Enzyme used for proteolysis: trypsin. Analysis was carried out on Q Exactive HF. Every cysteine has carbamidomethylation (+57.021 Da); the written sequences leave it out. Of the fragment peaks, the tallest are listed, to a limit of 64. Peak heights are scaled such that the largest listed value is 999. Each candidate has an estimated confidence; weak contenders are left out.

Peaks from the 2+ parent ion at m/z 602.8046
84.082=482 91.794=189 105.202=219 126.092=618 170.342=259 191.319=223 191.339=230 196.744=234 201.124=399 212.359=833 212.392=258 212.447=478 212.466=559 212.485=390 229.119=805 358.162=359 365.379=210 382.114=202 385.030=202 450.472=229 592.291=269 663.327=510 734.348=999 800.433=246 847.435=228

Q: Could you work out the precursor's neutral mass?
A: Taking the proton mass 1.00728 off the m/z and then multiplying by 2 gives 1203.595 Da.

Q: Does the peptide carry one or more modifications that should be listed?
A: Yes, the following: acetylation on K8.

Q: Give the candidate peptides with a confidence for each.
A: VEEIAASK[Acetyl]CR
Estimated confidence: 0.99

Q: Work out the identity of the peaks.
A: 126.092 imm(K(ac)-NH3); 201.124 a2; 229.119 b2; 358.162 b3; 592.291 y4; 663.327 y5

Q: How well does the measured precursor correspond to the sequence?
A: The error is +2.4 ppm, given a calculated m/z of 602.8032.

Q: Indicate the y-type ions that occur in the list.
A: y4 and y5.